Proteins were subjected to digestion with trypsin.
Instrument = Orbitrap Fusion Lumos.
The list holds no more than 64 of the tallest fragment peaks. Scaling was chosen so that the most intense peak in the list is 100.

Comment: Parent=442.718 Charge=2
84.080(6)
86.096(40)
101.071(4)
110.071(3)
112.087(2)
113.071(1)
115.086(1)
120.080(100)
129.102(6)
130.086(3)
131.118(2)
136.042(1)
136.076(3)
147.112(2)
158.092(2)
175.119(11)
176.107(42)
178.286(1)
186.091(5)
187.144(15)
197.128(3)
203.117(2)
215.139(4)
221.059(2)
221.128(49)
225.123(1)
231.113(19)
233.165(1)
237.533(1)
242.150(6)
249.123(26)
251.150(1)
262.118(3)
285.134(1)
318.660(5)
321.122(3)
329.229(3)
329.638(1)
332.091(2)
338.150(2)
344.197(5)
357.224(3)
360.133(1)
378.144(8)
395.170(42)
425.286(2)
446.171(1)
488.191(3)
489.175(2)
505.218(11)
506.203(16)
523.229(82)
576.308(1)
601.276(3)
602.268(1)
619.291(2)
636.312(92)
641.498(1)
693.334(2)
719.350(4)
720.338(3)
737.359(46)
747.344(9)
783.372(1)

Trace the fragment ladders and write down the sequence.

The neutral mass is 883.421 Da for the 2+ precursor at m/z 442.718.

y series from the C-terminal end, starting value H2O + H+ (19.018):
y1 175.119: +156.101 = R
y2 338.150: +163.031 = M(+31.99)
y3 395.170: +57.020 = G
y4 523.229: +128.059 = Q
y5 636.312: +113.083 = L/I
y6 737.359: +101.047 = T
What remains between the final y ion and the whole peptide (MH+)? 147.07 = F

Sequence matched: FTIQGM[+31.9898]R (theoretical mass 883.422 Da). Note that the steps do not separate L from I.

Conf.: 0.90
Explained peaks:
- y1, 175.119
- y2, 338.150
- y3, 395.170
- y4, 523.229
- y4++, 262.118
- y5, 636.312
- y5++, 318.660
- y6, 737.359
- b2, 249.123
- y1-NH3, 158.092
- y2-NH3, 321.122
- y3-NH3, 378.144
- y4-H2O, 505.218
- y4-NH3, 506.203
- y5-NH3, 619.291
- y6-H2O, 719.350
- y6-NH3, 720.338
- b2-H2O, 231.113
- b3-H2O, 344.197
- a2, 221.128
- int TI-CO, 187.144
- int TI-H2O, 197.128
- int TI, 215.139
- int GM[+31.9898], 221.059
- int IQ, 242.150
- L/I immonium, 86.096
- Q immonium, 101.071
- R-NH3 immonium, 112.087
- F immonium, 120.080